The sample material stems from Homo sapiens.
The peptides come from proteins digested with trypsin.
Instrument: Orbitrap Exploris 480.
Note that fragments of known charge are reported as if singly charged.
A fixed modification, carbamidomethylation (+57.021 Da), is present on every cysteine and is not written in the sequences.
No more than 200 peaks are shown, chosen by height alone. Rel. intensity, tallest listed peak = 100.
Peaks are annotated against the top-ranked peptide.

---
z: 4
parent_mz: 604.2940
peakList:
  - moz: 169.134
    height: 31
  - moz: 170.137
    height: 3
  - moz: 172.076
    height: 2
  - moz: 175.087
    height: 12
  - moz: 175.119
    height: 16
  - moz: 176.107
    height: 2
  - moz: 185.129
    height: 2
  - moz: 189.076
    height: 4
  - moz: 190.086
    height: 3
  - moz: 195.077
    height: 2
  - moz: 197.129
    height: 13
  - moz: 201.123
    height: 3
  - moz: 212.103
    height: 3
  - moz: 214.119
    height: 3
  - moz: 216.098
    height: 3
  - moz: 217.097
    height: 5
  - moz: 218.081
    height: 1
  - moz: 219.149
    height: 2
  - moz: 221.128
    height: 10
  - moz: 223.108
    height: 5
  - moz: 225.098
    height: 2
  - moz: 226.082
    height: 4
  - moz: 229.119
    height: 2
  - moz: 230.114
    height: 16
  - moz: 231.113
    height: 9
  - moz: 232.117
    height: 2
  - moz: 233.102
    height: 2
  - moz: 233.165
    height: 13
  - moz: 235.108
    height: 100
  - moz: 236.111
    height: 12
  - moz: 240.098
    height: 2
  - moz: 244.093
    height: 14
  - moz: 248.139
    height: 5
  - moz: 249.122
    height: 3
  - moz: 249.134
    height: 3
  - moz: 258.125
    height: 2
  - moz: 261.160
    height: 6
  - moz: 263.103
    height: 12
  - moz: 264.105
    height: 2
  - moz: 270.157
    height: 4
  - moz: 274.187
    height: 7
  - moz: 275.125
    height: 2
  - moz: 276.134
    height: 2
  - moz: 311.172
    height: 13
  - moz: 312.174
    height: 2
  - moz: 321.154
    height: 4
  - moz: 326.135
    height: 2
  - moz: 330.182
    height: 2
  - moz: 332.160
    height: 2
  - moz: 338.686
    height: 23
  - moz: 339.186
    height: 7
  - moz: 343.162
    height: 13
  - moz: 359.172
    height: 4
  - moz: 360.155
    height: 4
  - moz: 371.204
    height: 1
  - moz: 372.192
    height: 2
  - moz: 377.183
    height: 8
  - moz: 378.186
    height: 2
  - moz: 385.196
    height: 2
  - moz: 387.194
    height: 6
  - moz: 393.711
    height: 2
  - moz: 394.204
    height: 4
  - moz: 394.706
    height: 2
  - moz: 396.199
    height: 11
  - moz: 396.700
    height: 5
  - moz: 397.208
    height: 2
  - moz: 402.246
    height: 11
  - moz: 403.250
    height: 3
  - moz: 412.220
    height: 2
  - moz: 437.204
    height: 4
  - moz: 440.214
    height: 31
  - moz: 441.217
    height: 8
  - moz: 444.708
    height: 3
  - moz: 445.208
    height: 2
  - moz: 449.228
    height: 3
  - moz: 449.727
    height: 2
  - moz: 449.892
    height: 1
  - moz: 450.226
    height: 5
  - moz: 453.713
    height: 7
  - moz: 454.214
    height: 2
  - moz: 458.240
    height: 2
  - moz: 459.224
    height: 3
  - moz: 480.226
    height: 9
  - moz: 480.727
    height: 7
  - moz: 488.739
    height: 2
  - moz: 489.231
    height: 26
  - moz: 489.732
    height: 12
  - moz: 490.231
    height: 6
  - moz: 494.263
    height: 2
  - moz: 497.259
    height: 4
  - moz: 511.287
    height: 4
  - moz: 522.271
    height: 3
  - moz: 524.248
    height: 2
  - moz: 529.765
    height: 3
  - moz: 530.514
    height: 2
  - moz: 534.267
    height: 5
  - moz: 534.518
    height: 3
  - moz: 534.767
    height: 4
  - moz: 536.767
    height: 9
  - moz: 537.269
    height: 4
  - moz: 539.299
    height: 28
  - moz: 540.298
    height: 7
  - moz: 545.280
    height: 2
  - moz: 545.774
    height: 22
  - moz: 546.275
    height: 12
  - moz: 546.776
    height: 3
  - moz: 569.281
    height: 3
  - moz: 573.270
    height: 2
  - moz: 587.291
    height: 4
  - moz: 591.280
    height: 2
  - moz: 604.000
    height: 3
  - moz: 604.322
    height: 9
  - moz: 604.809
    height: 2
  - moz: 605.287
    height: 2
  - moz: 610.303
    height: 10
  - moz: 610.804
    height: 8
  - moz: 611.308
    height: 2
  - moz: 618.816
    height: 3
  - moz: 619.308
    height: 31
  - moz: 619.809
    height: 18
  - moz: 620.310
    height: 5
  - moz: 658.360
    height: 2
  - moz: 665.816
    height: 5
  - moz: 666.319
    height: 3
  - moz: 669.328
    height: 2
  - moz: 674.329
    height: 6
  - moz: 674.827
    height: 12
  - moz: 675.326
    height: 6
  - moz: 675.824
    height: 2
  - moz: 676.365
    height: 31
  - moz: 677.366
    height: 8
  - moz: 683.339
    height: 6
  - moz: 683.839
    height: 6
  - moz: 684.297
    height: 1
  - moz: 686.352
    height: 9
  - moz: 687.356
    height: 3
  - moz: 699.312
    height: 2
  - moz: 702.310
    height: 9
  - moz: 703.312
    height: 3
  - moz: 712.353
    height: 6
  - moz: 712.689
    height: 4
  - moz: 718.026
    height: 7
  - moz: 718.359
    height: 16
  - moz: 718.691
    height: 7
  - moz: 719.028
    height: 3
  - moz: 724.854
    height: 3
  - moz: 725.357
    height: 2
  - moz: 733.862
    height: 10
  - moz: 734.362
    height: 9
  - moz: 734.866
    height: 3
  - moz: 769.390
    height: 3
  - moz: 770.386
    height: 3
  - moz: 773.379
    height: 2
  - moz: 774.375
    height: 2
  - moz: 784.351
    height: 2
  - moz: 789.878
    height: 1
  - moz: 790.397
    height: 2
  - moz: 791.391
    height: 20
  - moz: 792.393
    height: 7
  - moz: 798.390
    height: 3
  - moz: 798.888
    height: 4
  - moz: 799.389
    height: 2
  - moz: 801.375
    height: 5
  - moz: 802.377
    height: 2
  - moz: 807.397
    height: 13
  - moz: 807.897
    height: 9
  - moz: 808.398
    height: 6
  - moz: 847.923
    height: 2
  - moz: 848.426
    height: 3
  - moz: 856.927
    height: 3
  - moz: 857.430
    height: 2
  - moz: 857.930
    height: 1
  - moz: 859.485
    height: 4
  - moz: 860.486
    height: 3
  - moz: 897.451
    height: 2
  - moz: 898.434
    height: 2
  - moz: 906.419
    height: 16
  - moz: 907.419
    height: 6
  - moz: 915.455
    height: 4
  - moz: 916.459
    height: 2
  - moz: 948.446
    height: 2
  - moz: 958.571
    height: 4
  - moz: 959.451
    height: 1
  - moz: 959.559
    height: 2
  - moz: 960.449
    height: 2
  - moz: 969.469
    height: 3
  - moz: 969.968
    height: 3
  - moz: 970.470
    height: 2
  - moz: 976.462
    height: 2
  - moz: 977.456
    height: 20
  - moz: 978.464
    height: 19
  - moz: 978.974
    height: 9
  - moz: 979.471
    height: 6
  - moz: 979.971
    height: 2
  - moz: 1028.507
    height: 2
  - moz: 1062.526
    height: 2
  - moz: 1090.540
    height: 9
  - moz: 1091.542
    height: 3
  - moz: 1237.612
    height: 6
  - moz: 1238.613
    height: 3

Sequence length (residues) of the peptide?
The peptide is 20 residues long.

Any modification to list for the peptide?
Yes. What should be reported: deamidation on N15.

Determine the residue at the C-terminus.
Residue: arginine (R).

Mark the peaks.
| m/z | ion |
|---|---|
| 169.134 | int PV-28 |
| 170.137 | int PV-28 isotope |
| 175.119 | y1 |
| 185.129 | int LA |
| 197.129 | int PV |
| 201.123 | int EV-28 |
| 212.103 | int TQ-18 |
| 214.119 | int VN |
| 216.098 | int NE-28 |
| 221.128 | int FT-28 |
| 226.082 | int NE-18 |
| 229.119 | int EV |
| 230.114 | int TQ |
| 231.113 | int FT-18 |
| 232.117 | int FT-18 isotope |
| 233.165 | int FL-28 |
| 235.108 | a2 |
| 236.111 | a2 isotope |
| 244.093 | int NE |
| 248.139 | int QF-28 |
| 249.122 | int FT |
| 261.160 | int FL |
| 263.103 | b2 |
| 264.105 | b2 isotope |
| 270.157 | y4^2+ |
| 274.187 | y2 |
| 275.125 | int HH |
| 276.134 | int QF |
| 311.172 | int PVN |
| 312.174 | int PVN isotope |
| 332.160 | a3 |
| 338.686 | y5^2+ |
| 339.186 | y5^2+ isotope |
| 343.162 | int VNE |
| 359.172 | int FTQ-18 |
| 360.155 | b3 |
| 377.183 | int FTQ |
| 378.186 | int FTQ isotope |
| 396.199 | y6^2+ |
| 396.700 | y6^2+ isotope |
| 402.246 | y3 |
| 403.250 | y3 isotope |
| 440.214 | int PVNE |
| 441.217 | int PVNE isotope |
| 444.708 | y7-18^2+ |
| 445.208 | y7-18^2+ isotope |
| 453.713 | y7^2+ |
| 454.214 | y7^2+ isotope |
| 458.240 | int FPVN |
| 459.224 | b4 |
| 480.226 | y8-18^2+ |
| 480.727 | y8-18^2+ isotope |
| 489.231 | y8^2+ |
| 489.732 | y8^2+ isotope |
| 490.231 | int NEVF |
| 524.248 | int FTQF |
| 536.767 | y9-18^2+ |
| 537.269 | y9-18^2+ isotope |
| 545.774 | y9^2+ |
| 546.275 | y9^2+ isotope |
| 546.776 | y9^2+ 2nd isotope |
| 573.270 | b5 |
| 610.303 | y10-18^2+ |
| 610.804 | y10-18^2+ isotope |
| 611.308 | y10-18^2+ 2nd isotope |
| 619.308 | y10^2+ |
| 619.809 | y10^2+ isotope |
| 620.310 | y10^2+ 2nd isotope |
| 674.329 | y11-18^2+ |
| 674.827 | y11-17^2+ |
| 675.326 | y11-17^2+ isotope |
| 675.824 | y11-17^2+ 2nd isotope |
| 676.365 | y5 |
| 677.366 | y5 isotope |
| 683.339 | y11^2+ |
| 683.839 | y11^2+ isotope |
| 684.297 | b6-18 |
| 686.352 | int PVNEVF |
| 687.356 | int PVNEVF isotope |
| 702.310 | b6 |
| 703.312 | b6 isotope |
| 718.026 | y18^3+ |
| 718.359 | y18^3+ isotope |
| 718.691 | y18^3+ 2nd isotope |
| 719.028 | y18^3+ 3rd isotope |
| 724.854 | y12-18^2+ |
| 725.357 | y12-18^2+ isotope |
| 733.862 | y12^2+ |
| 734.362 | y12^2+ isotope |
| 734.866 | y12^2+ 2nd isotope |
| 773.379 | a7 |
| 784.351 | b7-17 |
| 791.391 | y6 |
| 792.393 | y6 isotope |
| 798.390 | y13-18^2+ |
| 798.888 | y13-17^2+ |
| 799.389 | y13-17^2+ isotope |
| 801.375 | b7 |
| 802.377 | b7 isotope |
| 807.397 | y13^2+ |
| 807.897 | y13^2+ isotope |
| 808.398 | y13^2+ 2nd isotope |
| 847.923 | y14-18^2+ |
| 848.426 | y14-18^2+ isotope |
| 856.927 | y14^2+ |
| 857.430 | y14^2+ isotope |
| 857.930 | y14^2+ 2nd isotope |
| 906.419 | y7 |
| 907.419 | y7 isotope |
| 948.446 | b8 |
| 959.451 | y8-18 |
| 969.469 | y16-18^2+ |
| 969.968 | y16-18^2+ isotope |
| 970.470 | y16-18^2+ 2nd isotope |
| 977.456 | y8 |
| 978.464 | y8 isotope |
| 979.471 | y8 2nd isotope |
| 1090.540 | y9 |
| 1091.542 | y9 isotope |
| 1237.612 | y10 |
| 1238.613 | y10 isotope |

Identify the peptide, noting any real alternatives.
DFPVNEVFTQFLADN(deam)HHQVR [very strong]